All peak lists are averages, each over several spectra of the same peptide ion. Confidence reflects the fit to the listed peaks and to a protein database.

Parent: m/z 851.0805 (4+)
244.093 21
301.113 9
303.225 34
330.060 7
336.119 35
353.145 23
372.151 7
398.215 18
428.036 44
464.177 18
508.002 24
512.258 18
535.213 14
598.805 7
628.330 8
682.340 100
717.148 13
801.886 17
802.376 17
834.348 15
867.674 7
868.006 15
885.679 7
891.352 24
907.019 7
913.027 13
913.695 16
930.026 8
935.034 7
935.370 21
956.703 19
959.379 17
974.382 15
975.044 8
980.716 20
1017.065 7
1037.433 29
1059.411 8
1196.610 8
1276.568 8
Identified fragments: nothing assigned
Top hit: no peptide assigned

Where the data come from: Biological source: Escherichia coli. MS/MS fragmentation: HCD.